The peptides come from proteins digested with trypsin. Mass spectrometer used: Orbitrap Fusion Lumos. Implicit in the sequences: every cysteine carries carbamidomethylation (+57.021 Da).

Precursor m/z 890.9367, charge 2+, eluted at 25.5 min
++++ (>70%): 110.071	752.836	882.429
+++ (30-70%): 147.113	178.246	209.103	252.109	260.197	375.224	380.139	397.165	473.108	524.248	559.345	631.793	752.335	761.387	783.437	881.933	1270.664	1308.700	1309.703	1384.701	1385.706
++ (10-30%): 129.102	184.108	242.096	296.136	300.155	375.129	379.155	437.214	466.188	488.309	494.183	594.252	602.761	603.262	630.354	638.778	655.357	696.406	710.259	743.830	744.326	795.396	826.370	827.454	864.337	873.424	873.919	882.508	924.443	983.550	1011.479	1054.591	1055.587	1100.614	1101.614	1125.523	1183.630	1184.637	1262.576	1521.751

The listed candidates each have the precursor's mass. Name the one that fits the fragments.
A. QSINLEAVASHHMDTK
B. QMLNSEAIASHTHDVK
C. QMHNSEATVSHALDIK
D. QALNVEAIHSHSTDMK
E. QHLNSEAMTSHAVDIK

C, QMHNSEATVSHALDIK.

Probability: 99%
Annotation: {"y1": 147.113, "y2": 260.197, "y3": 375.224, "y4": 488.309, "y5": 559.345, "y6": 696.406, "y7": 783.437, "y8": 882.508, "y9": 983.550, "y10": 1054.591, "y11": 1183.630, "y12": 1270.664, "y13": 1384.701, "y14++": 761.387, "b3": 397.165, "y1-H2O": 129.102, "b2-H2O": 242.096, "b3-H2O": 379.155, "b3-NH3": 380.139, "b4-NH3": 494.183, "b6-NH3": 710.259, "b11-H2O++": 602.761, "b12-NH3++": 638.778, "b14-H2O++": 752.335, "b14-NH3++": 752.836, "p-H2O++": 881.933, "p-NH3++": 882.429, "internal HA": 209.103, "internal HN": 252.109, "internal SHA": 296.136, "internal ALD": 300.155, "internal HALD": 437.214, "H immonium": 110.071, "y11 isotope": 1184.637, "y13 isotope": 1385.706}